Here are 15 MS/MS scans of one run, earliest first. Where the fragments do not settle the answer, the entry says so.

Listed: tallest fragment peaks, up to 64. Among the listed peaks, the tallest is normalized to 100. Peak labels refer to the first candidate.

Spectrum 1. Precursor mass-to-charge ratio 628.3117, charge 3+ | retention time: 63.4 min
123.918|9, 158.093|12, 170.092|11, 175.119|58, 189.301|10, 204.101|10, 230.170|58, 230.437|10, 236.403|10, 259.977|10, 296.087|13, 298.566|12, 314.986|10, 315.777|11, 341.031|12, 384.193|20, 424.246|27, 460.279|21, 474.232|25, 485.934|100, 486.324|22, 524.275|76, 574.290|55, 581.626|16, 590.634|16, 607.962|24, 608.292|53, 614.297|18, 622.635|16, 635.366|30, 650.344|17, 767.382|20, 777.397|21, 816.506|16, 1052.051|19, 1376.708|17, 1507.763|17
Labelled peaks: none made
Best candidate: no peptide assigned

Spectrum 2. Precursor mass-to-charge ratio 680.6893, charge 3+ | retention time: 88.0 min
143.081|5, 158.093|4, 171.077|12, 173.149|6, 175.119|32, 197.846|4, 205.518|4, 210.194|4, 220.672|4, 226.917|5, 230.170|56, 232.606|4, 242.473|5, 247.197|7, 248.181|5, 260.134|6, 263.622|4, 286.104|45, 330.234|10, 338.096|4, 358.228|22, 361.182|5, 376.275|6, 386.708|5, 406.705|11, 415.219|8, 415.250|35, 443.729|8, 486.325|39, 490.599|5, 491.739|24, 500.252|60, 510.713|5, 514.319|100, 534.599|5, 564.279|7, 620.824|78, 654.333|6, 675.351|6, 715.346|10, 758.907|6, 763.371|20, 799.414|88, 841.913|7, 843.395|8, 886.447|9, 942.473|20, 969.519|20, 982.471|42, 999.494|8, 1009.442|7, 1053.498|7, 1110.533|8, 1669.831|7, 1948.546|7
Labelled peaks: none made
Best candidate: no peptide assigned

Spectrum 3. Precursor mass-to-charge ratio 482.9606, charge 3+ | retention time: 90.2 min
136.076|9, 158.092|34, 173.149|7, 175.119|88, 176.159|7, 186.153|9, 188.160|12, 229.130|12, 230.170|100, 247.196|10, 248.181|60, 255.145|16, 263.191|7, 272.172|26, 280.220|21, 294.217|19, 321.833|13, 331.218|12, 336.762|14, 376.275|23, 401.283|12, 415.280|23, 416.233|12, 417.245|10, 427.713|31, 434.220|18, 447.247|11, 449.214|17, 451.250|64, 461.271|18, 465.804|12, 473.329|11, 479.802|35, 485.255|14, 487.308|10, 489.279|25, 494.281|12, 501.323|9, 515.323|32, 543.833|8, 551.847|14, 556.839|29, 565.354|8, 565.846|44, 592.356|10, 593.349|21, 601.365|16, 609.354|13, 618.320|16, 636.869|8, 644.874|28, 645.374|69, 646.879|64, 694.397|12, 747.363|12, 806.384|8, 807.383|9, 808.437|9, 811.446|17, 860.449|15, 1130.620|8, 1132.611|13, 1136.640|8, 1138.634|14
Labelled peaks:
  230.170 intact tag
  175.119 y1
  565.846 b6^2+
  479.802 b4^2+
  158.092 y1-NH3
  515.323 b5^2+
  556.839 b6-H2O^2+
  489.279 y5
  415.280 b3^2+
  294.217 b1^2+
  618.320 y6
  601.365 b7^2+
  860.449 y8
  229.130 y2-NH3
  747.363 y7
  592.356 b7-H2O^2+
Best candidate: [TMT6plex]-K[TMT6plex]LEEATAAR
Reliability: very high, 99%
Calculated mass: 1445.8608 Da
Share of listed intensity explained: 38%
Backbone bonds with an ion: 8 of 8
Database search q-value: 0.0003

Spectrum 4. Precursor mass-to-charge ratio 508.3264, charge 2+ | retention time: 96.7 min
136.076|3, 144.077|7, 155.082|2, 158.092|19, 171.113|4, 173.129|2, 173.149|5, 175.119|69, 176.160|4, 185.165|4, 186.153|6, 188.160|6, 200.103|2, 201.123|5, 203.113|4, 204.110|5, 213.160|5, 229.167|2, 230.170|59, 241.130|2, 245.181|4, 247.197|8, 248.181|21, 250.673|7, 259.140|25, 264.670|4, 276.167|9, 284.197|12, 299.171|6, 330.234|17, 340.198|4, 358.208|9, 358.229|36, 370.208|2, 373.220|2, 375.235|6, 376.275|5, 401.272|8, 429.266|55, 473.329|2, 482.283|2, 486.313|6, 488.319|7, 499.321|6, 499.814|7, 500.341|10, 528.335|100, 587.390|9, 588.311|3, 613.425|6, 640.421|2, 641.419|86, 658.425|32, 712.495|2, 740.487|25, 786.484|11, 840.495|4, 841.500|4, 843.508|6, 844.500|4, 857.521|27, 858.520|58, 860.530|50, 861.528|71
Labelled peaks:
  528.335 b3
  641.419 b4
  175.119 y1
  230.170 intact tag
  429.266 b2
  358.229 b1
  658.425 y6
  259.140 y2-NH3
  740.487 b5
  158.092 y1-NH3
  330.234 a1
  284.197 int. AVI
  500.341 a3
  358.208 y3-NH3
  587.390 y5
  276.167 y2
  401.272 a2
  488.319 y4
  499.814 parent-NH3^2+
  499.321 parent-H2O^2+
  375.235 y3
  613.425 a4
  201.123 int. VT
  213.160 int. VI
  171.113 int. AV
  185.165 int. VI-CO
  640.421 y6-H2O
  173.129 int. VT-CO
  712.495 a5
Best candidate: [TMT6plex]-QAVIVTR
Reliability: very high, 99%
Calculated mass: 1014.6389 Da
Share of listed intensity explained: 64%
Backbone bonds with an ion: 6 of 6
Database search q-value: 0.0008

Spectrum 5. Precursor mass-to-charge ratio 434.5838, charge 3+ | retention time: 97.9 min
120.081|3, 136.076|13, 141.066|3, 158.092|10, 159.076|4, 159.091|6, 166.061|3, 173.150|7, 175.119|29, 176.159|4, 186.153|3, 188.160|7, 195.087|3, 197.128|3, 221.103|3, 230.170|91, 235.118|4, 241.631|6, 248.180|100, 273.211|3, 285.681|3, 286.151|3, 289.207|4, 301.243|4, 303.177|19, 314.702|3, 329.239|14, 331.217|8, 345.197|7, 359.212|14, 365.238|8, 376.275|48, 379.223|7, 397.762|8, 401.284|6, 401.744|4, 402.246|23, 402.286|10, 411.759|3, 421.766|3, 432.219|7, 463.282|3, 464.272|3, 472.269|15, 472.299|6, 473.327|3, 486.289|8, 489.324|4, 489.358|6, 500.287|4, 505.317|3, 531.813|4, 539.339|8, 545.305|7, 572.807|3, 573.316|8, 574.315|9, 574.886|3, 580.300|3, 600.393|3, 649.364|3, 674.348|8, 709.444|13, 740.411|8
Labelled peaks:
  230.170 intact tag
  175.119 y1
  303.177 y2
  472.269 y7^2+
  359.212 b1
  158.092 y1-NH3
  740.411 b4-NH3
  331.217 a1
  674.348 y5
  379.223 b4^2+
  545.305 y4
  432.219 y3
  472.299 b2
  500.287 b6^2+
  286.151 y2-NH3
  314.702 b3^2+
Best candidate: [TMT6plex]-ELRELEQR
Reliability: very high, 98%
Calculated mass: 1300.7302 Da
Share of listed intensity explained: 37%
Backbone bonds with an ion: 7 of 7
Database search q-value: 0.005

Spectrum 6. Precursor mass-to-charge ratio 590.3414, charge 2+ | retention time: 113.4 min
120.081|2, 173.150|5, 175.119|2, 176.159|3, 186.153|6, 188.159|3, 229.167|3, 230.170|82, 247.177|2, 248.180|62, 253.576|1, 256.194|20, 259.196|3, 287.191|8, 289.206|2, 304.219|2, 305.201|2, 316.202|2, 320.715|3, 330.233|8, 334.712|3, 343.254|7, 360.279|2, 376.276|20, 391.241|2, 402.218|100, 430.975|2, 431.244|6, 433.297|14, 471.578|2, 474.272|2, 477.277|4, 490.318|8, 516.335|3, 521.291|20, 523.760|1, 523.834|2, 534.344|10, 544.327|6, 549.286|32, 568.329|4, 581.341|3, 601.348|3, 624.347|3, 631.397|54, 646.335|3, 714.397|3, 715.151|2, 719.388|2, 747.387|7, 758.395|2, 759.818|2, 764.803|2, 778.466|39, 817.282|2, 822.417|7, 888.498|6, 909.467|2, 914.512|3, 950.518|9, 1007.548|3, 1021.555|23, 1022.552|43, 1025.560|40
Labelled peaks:
  402.218 b2
  230.170 intact tag
  631.397 y4
  778.466 y5
  549.286 b3
  521.291 a3
  376.276 y1
  433.297 y2
  534.344 y3
  287.191 b1
  747.387 b5
  581.341 parent-H2O^2+
  516.335 y3-H2O
  259.196 a1
  646.335 b4
  120.081 immonium F
  316.202 y4^2+
  719.388 a5
Best candidate: [TMT6plex]-GDFPTGK[TMT6plex]
Reliability: very high, 99%
Calculated mass: 1178.6701 Da
Share of listed intensity explained: 55%
Backbone bonds with an ion: 6 of 6
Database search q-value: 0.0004

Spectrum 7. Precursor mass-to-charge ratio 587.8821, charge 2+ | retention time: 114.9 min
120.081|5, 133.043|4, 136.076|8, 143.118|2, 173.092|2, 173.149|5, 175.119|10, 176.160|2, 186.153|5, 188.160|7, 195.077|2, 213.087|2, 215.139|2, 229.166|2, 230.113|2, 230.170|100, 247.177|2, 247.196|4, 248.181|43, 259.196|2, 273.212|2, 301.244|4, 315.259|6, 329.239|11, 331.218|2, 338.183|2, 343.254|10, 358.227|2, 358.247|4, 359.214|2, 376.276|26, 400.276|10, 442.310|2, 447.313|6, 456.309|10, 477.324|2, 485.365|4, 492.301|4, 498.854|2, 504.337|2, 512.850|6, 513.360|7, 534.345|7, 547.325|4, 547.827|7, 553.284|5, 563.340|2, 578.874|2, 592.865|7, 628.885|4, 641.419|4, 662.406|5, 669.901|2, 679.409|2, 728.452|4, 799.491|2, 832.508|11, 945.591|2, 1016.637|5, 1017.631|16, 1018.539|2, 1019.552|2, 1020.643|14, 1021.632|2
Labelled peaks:
  230.170 intact tag
  376.276 y1
  832.508 y6
  400.276 b2
  343.254 b1
  513.360 b3
  534.345 y3
  315.259 a1
  447.313 y2
  662.406 y4
  485.365 a3
  728.452 b5
  641.419 b4
  578.874 parent-H2O^2+
  799.491 b6
Best candidate: [TMT6plex]-IGIQSAK[TMT6plex]
Reliability: high, 85%
Calculated mass: 1173.7487 Da
Share of listed intensity explained: 46%
Backbone bonds with an ion: 6 of 6
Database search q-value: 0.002

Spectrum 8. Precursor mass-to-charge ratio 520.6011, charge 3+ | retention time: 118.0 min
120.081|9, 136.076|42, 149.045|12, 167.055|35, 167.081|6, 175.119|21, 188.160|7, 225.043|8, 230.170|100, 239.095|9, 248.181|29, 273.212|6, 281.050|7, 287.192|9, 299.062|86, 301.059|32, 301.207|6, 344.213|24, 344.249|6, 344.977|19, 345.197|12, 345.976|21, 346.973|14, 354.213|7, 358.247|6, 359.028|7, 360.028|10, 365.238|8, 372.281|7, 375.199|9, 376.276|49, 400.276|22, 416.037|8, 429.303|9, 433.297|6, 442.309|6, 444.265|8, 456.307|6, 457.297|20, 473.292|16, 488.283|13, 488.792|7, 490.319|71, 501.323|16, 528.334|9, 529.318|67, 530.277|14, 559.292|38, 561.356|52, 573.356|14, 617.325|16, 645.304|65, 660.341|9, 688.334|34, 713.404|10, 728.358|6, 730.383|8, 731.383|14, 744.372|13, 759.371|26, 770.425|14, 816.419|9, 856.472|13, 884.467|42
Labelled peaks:
  230.170 intact tag
  645.304 b4
  175.119 y1
  617.325 y5
  530.277 b3
  744.372 b5
  488.283 y4
  375.199 y3
  816.419 y7
  301.207 b1
  273.212 a1
  728.358 y6-NH3
Best candidate: [TMT6plex]-ANDDVAQEIAER
Reliability: high, 90%
Calculated mass: 1558.7790 Da
Share of listed intensity explained: 21%
Backbone bonds with an ion: 8 of 11
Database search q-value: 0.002

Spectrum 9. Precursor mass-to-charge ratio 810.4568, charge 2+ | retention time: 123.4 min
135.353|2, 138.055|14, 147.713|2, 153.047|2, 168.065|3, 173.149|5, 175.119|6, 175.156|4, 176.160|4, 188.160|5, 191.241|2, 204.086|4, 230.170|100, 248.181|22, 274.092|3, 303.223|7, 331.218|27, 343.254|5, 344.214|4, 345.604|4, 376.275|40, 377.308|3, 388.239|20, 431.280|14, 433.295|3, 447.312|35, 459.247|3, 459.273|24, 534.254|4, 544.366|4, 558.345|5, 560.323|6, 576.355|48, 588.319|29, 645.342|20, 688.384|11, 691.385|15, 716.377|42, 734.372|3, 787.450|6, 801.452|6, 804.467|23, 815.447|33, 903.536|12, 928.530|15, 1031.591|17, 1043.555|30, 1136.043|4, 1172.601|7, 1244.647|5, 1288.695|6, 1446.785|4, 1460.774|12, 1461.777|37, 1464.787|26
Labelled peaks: none made
Best candidate: unknown

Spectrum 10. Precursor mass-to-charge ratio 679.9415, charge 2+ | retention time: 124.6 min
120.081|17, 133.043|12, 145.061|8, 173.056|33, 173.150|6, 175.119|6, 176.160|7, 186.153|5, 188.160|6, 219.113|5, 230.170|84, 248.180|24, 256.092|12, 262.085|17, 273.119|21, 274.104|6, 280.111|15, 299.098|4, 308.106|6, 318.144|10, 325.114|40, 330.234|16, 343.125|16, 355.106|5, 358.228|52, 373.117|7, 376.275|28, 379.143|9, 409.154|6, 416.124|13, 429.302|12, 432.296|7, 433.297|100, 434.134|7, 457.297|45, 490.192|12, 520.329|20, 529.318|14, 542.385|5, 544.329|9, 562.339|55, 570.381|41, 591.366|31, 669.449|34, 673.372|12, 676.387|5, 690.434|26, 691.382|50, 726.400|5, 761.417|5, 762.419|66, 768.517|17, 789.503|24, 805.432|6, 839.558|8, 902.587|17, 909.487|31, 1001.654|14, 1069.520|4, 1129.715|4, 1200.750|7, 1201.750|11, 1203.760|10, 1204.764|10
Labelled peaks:
  433.297 y2
  230.170 intact tag
  358.228 b1
  457.297 b2
  570.381 b3
  669.449 b4
  591.366 y4
  376.275 y1
  690.434 y5
  789.503 y6
  520.329 y3
  768.517 b5
  902.587 y7
  330.234 a1
  1001.654 y8
  429.302 a2
  839.558 b6
  145.061 int. SG
  542.385 a3
Best candidate: [TMT6plex]-QVIVVASGK[TMT6plex]
Reliability: very high, 99%
Calculated mass: 1357.8699 Da
Share of listed intensity explained: 48%
Backbone bonds with an ion: 8 of 8
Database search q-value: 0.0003

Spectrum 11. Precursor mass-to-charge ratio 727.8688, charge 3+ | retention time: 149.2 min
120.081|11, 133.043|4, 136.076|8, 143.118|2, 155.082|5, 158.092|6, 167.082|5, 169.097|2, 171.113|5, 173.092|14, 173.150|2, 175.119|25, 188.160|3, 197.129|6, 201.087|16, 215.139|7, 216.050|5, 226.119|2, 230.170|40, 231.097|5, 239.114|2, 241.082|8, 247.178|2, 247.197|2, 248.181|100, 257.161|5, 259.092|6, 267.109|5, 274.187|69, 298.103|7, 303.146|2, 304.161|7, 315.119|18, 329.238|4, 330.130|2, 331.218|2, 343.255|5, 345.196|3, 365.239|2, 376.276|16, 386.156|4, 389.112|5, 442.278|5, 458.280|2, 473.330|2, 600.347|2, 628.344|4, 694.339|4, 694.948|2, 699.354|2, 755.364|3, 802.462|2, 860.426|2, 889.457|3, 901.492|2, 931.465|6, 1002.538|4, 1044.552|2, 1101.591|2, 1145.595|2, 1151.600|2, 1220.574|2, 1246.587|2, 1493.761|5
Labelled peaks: none made
Best candidate: no peptide assigned

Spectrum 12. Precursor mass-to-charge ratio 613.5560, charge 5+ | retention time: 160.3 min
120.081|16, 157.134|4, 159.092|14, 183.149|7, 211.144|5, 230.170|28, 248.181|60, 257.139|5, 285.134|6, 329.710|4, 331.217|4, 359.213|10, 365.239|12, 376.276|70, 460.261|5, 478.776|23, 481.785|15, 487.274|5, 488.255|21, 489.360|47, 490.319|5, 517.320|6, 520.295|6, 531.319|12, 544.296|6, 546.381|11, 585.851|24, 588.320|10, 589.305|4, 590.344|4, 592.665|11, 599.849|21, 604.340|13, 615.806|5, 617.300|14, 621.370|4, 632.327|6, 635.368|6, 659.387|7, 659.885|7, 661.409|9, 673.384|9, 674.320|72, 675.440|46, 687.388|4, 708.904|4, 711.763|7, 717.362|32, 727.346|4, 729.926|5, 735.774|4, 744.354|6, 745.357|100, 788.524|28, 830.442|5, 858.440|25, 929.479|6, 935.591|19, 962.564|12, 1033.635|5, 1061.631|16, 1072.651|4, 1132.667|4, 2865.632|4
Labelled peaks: none made
Best candidate: no peptide assigned

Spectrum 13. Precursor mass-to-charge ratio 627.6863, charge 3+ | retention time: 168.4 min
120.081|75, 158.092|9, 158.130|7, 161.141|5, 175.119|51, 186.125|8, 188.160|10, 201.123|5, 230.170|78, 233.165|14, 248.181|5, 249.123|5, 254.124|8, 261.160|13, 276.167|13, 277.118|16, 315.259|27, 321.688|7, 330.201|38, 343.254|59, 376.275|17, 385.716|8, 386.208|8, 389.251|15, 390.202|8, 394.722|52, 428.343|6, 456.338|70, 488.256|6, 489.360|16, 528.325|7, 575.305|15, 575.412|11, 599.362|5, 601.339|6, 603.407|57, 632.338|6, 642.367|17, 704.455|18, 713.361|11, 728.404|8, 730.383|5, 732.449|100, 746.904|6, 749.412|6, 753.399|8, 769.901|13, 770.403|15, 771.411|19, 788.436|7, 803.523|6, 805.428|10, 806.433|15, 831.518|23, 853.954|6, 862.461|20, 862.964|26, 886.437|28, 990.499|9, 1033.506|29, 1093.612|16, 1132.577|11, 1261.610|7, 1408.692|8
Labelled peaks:
  732.449 b4
  230.170 intact tag
  120.081 immonium F
  456.338 b2
  343.254 b1
  603.407 b3
  394.722 y6^2+
  175.119 y1
  330.201 y5^2+
  1033.506 y8-NH3
  886.437 y7-NH3
  315.259 a1
  831.518 b5
  771.411 y6-NH3
  704.455 a4
  642.367 y5-NH3
  277.118 int. FE
  1093.612 b7
  389.251 y3
  770.403 y12^2+ iso1
  575.305 y9^2+
  233.165 int. LF-CO
  276.167 y2
  261.160 int. LF
  769.901 y12^2+
  575.412 a3
  1132.577 y9-NH3
  713.361 y11^2+
  158.092 y1-NH3
  385.716 y6-H2O^2+
  1408.692 y11-NH3
  186.125 y3-H2O^2+
  386.208 y6-NH3^2+
  390.202 int. LFE
  788.436 y6
  1261.610 y10-NH3
  321.688 y5-NH3^2+
  528.325 y4-NH3
  803.523 a5
  746.904 b10^2+
  428.343 a2
  249.123 int. FE-CO
Best candidate: [TMT6plex]-LLFEVFDENRLTR
Reliability: very high, 99%
Calculated mass: 1880.0359 Da
Share of listed intensity explained: 83%
Backbone bonds with an ion: 10 of 12
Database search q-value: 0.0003

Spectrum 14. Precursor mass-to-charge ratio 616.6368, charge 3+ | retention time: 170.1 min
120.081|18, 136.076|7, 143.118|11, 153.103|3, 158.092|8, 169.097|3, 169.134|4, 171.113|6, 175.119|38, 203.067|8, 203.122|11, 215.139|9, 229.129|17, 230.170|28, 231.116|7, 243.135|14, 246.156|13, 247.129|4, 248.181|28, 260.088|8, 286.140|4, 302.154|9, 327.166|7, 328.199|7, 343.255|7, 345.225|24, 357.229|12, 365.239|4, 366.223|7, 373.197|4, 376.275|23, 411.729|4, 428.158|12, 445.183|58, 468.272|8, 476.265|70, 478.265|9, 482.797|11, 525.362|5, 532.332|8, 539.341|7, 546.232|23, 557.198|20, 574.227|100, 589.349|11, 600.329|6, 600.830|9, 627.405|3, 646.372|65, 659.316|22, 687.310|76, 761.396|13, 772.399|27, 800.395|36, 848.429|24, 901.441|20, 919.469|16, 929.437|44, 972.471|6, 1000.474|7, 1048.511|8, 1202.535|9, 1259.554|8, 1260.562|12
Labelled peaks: none made
Best candidate: no reliable match

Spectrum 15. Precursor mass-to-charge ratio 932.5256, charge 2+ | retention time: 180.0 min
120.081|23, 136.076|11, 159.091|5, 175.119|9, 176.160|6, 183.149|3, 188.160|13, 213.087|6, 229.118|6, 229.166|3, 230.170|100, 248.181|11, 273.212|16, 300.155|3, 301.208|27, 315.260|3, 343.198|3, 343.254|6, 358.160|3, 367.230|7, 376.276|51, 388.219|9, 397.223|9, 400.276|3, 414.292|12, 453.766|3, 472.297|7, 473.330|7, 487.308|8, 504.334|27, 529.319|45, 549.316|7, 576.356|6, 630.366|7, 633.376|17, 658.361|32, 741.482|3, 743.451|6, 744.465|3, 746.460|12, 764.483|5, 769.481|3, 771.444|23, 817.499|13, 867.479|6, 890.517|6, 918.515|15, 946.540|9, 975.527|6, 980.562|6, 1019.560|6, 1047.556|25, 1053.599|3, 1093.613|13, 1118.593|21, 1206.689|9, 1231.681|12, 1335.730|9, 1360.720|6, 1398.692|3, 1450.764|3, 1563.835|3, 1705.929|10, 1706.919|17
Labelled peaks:
  230.170 intact tag
  376.276 y1
  529.319 b3
  658.361 b4
  301.208 b1
  504.334 y2
  1047.556 b7
  120.081 immonium F
  771.444 b5
  1118.593 b8
  633.376 y3
  273.212 a1
  918.515 b6
  817.499 y5
  1093.613 y7
  414.292 b2
  1231.681 b9
  746.460 y4
  1206.689 y8
  946.540 y6
  1335.730 y9
  487.308 y2-NH3
  630.366 a4
  229.118 int. LD
  1360.720 b10
  1019.560 a7
  743.451 a5
  890.517 a6
  1563.835 y11
  358.160 int. LDE
  1450.764 y10
Best candidate: [TMT6plex]-ALDELFEAIEQK[TMT6plex]
Reliability: very high, 99%
Calculated mass: 1863.0395 Da
Share of listed intensity explained: 73%
Backbone bonds with an ion: 11 of 11
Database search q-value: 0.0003

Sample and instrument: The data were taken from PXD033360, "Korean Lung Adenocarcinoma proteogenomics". Source organism: Homo sapiens. For digestion, trypsin was used. Instrument: Q Exactive (fragmentation by HCD).